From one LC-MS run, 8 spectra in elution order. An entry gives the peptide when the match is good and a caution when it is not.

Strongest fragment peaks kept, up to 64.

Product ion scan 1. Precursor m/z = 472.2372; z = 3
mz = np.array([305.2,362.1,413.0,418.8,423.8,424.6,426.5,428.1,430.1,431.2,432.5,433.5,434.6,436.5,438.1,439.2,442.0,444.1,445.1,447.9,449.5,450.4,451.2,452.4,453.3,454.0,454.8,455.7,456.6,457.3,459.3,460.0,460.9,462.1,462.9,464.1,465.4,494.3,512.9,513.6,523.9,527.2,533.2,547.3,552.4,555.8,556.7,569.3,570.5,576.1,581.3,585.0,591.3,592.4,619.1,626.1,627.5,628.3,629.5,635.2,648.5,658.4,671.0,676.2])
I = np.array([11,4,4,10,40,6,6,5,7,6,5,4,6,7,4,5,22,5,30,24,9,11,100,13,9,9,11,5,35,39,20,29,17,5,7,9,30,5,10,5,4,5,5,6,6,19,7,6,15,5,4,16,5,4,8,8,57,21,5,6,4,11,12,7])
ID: VM(+15.99)K(+57.02)HPTDLDASK
P(correct): 0.35
Could also be: VM(+15.99)KH(+57.02)PTDLDASK [0.25]; (+57.02)-VM(+15.99)KHPTDLDASK [0.10]
Explained peaks, assuming the first:
y3+ 305.2
y8++ or b11+++ 423.8
b7++ 442.0
b9++ 555.8
b4+ 569.3
y10++ 585.0
y11++ 658.4

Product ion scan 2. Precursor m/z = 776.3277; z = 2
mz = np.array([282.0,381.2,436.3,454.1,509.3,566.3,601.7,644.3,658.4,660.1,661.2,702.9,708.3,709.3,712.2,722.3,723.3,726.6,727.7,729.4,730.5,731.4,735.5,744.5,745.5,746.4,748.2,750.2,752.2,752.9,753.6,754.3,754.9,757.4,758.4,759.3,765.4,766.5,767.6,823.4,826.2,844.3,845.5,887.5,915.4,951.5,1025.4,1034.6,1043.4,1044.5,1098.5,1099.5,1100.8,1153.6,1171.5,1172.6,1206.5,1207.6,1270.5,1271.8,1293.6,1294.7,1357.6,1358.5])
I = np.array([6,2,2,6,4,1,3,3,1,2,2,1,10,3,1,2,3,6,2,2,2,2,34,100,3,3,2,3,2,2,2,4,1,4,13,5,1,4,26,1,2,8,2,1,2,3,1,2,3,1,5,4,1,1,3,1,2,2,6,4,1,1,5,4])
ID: (+57.02)-HSGDFGADAQGAM(+15.99)SK
P(correct): 0.40
Could also be: H(+57.02)SGDFGADAQGAM(+15.99)SK [0.35]
Explained peaks, assuming the first:
b2+ 282.0
b4+ 454.1
y5+ 509.3
y7+ 708.3
y7+ M+1 709.3
precursor-H2O++ 767.6
b8-H2O+ 826.2
b8+ 844.3
b8+ M+1 845.5
b9+ 915.4
y10+ 951.5
b10+ 1043.4
b10+ M+1 1044.5
y11+ 1098.5
y11+ M+1 1099.5
b12+ 1171.5
b12+ M+1 1172.6
y13+ 1270.5
y14+ 1357.6
y14+ M+1 1358.5

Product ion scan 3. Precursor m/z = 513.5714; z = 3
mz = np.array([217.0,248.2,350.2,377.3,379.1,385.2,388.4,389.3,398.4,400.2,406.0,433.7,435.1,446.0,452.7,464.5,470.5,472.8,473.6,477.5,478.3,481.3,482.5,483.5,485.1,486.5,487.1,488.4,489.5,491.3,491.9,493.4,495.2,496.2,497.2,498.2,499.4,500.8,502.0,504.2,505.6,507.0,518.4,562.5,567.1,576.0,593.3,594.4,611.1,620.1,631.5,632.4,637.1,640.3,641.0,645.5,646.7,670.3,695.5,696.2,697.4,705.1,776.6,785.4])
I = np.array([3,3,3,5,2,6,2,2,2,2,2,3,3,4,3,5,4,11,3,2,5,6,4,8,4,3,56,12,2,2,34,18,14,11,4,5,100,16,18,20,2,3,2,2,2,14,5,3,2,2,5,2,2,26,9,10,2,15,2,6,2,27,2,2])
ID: (+43.01)-SEEDMKGSEDLKK
P(correct): 0.90
Explained peaks:
y3+ 388.4
b4+ 504.2
y9++ 518.4
y10++ 576.0
y11++ 640.3
y12++ 705.1

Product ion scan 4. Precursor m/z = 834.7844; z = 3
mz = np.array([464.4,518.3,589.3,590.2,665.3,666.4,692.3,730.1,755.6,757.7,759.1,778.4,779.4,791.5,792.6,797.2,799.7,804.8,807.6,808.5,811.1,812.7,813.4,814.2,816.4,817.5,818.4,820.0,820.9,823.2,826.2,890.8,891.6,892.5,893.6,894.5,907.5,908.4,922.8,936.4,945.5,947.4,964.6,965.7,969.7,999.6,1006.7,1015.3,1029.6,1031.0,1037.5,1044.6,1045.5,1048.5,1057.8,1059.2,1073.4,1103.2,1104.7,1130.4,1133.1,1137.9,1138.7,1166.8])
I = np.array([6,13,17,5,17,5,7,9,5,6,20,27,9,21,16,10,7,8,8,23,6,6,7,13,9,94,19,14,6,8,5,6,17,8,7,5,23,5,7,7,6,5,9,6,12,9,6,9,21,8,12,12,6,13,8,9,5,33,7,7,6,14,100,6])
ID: (+57.02)-GIAFEDVRVPKENVLIGEGAGFK
P(correct): 0.25
Could also be: GIAFE(+57.02)DVRVPKENVLIGEGAGFK [0.10]
Explained peaks, assuming the first:
y7+ 665.3
y7+ M+1 666.4
y14++ 730.1
y8+ 778.4
y9+ 891.6
y9+ M+1 892.5
y17++ 907.5
b8+ 945.5
y18++ 964.6
b9+ 1044.6
b9+ M+1 1045.5
y11+ 1104.7

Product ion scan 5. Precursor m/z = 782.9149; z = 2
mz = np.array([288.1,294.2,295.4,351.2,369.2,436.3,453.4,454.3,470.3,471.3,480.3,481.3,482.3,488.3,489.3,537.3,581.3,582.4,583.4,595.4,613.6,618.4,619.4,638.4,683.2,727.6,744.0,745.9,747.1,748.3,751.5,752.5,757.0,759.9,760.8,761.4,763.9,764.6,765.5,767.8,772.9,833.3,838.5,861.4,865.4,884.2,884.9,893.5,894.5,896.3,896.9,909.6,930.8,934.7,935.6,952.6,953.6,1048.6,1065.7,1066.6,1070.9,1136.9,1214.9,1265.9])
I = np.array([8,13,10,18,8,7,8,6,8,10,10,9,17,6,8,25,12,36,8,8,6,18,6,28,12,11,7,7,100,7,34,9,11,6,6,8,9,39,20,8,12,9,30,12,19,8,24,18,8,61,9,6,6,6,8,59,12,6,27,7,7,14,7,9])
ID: LSVEALNSLTGE(+57.02)FK
P(correct): 0.40
Could also be: LSVEALNSLTGEFK(+57.02) [0.30]
Explained peaks, assuming the first:
y2+ 294.2
y3+ 480.3
b5-H2O+ 482.3
y4+ 537.3
b6-H2O+ 595.4
y5+ 638.4
b7+ 727.6
y6+ 751.5
y6+ M+1 752.5
y7+ 838.5
b9-H2O+ 909.6
y8+ 952.6
y8+ M+1 953.6
y9-NH3+ 1048.6
y9+ 1065.7
y9+ M+1 1066.6

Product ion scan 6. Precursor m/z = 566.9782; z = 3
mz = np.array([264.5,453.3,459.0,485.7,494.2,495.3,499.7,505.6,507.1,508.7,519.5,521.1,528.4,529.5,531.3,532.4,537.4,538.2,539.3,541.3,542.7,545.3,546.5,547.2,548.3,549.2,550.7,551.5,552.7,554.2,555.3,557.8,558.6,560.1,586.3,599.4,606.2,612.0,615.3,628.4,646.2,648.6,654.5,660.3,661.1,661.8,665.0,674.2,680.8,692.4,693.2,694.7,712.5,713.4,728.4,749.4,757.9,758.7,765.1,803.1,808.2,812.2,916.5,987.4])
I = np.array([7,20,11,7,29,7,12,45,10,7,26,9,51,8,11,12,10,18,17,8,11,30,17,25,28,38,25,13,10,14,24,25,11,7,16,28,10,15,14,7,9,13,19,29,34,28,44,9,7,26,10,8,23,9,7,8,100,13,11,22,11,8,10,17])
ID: ALPFWNEEIAPK(+43.01)IK
P(correct): 0.35
Explained peaks:
y4++ 264.5
b8++ 494.2
y12+++ 505.6
y4+ 528.4
y4+ M+1 529.5
b9++ 550.7
b10++ 586.3
y5+ 599.4
b5+ 615.3
y6+ 712.5
y6+ M+1 713.4
y12++ 757.9
b8+ 987.4

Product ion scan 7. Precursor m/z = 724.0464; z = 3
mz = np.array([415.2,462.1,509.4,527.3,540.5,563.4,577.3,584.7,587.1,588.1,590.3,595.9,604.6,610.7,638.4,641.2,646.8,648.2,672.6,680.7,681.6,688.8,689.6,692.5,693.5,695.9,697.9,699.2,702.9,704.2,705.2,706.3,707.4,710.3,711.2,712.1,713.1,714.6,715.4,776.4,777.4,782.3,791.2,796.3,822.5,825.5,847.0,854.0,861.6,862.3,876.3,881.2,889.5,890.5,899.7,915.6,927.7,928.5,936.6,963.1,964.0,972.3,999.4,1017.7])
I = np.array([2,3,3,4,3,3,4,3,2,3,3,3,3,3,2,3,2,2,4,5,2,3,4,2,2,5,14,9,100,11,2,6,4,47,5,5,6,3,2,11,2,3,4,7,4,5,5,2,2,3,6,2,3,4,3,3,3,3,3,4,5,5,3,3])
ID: (+43.01)-NLAGKTPTDLVQLWQADTR
P(correct): 0.50
Could also be: NLAGK(+43.01)TPTDLVQLWQADTR [0.35]
Explained peaks, assuming the first:
b5+ 527.3
y5+ 590.3
b13++ 697.9
y6+ 776.4
y6+ M+1 777.4
y7+ 889.5
y8+ 1017.7

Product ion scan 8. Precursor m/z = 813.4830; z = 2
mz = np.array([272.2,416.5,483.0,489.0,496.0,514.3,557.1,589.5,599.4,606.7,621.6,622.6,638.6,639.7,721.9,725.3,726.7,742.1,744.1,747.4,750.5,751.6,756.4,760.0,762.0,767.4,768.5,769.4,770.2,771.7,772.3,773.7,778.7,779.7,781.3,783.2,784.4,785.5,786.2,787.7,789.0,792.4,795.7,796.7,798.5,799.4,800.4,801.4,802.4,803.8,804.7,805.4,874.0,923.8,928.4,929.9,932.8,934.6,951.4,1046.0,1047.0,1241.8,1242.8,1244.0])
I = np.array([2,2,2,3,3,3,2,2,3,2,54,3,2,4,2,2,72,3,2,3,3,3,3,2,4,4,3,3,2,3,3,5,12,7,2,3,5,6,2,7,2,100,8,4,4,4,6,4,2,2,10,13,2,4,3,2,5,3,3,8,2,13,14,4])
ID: (+43.01)-MPIPVIQAFGILKR
P(correct): 0.85
Explained peaks:
b2+ 272.2
y3+ 416.5
y11++ 621.6
y13++ or b13++ 726.7
y7-NH3+ 787.7
y8+ 932.8
y9+ 1046.0
y9+ M+1 1047.0
y11+ 1241.8

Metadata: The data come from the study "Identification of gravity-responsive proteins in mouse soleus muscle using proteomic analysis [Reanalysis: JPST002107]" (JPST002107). Sample origin: Mus musculus. The peptides result from digestion with trypsin. Acquisition: CID on LTQ Orbitrap Elite. Fragment m/z values are accurate only to about 0.5.